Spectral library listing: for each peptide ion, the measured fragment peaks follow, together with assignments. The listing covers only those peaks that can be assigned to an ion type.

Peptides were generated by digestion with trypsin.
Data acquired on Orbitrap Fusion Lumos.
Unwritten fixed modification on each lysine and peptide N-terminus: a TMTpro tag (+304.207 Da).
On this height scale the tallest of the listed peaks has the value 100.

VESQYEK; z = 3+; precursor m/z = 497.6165
```text
136.076 (81) "imm(Y)"
216.098 (6) "internal-SQ"
265.118 (9) "internal-YE-CO"
281.680 (8) "y(2)-H2O(2+)"
293.112 (4) "internal-YE"
305.215 (17) "cleaved tag"
376.288 (16) "a(1)"
404.284 (79) "b(1)"
427.242 (2) "y(4)-H2O(2+)"
451.321 (100) "y(1)"
505.331 (8) "a(2)"
533.327 (83) "b(2)"
562.354 (22) "y(2)-H2O"
580.364 (73) "y(2)"
592.363 (6) "a(3)"
602.348 (32) "b(3)-H2O"
620.358 (37) "b(3)"
720.422 (20) "a(4)"
730.406 (14) "b(4)-H2O"
743.427 (30) "y(3)"
748.417 (58) "b(4)"
854.464 (3) "y(4)-NH3"
883.490 (2) "a(5)"
894.455 (2) "b(5)-NH3"
911.484 (2) "b(5)"
```
Match probability: 0.99

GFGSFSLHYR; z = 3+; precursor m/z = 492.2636
```text
110.071 (51) "imm(H)"
120.081 (100) "imm(F)"
175.119 (23) "y(1)"
207.112 (10) "internal-SF-CO"
235.108 (5) "internal-SF"
238.124 (34) "y(3)(2+)"
251.150 (8) "internal-LH"
273.134 (5) "internal-HY-CO"
294.667 (7) "y(4)(2+)"
301.129 (13) "internal-HY"
305.215 (6) "cleaved tag"
320.171 (6) "y(2)-H2O"
321.155 (10) "y(2)-NH3"
334.242 (4) "a(1)"
338.182 (64) "y(2)"
362.236 (48) "b(1)"
411.716 (4) "y(6)(2+)"
458.214 (18) "y(3)-NH3"
475.240 (74) "y(3)"
481.309 (13) "a(2)"
509.304 (40) "b(2)"
566.325 (68) "b(3)"
571.298 (4) "y(4)-NH3"
588.324 (53) "y(4)"
625.362 (27) "a(4)"
635.346 (33) "b(4)-H2O"
653.358 (82) "b(4)"
658.330 (9) "y(5)-NH3"
675.354 (90) "y(5)"
772.430 (7) "a(5)"
782.416 (3) "b(5)-H2O"
800.428 (13) "b(5)"
804.415 (2) "y(6)-H2O"
822.424 (27) "y(6)"
859.462 (4) "a(6)"
869.445 (11) "b(6)-H2O"
887.456 (14) "b(6)"
909.458 (10) "y(7)"
948.469 (3) "y(8)-H2O"
966.475 (18) "y(8)"
1113.544 (3) "y(9)"
```
Match probability: 0.99